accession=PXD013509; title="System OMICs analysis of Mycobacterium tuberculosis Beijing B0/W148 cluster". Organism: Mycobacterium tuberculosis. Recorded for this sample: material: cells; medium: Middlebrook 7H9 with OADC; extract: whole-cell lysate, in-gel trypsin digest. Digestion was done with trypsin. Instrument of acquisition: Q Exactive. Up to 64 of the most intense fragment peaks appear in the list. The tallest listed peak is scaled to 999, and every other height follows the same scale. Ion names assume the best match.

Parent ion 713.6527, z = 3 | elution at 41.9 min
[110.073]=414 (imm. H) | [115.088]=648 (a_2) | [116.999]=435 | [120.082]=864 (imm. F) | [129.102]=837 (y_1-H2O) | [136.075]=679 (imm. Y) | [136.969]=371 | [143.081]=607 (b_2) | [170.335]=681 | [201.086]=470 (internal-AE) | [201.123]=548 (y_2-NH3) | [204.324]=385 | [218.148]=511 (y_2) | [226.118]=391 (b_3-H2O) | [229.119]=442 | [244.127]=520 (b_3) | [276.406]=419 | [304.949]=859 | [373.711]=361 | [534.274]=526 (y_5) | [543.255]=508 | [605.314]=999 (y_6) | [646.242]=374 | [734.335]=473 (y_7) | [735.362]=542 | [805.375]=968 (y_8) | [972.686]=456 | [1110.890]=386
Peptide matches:
1. AATLYDHGDDFGAAEAANMAK 90%
Modifications: none | Theoretical neutral mass: 2137.9375 Da | Error: -0.6 ppm | Bonds covered: 7 of 20 | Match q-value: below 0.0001 | Residues whose order the peaks leave open: L4-A13, A17-M19, A20-K21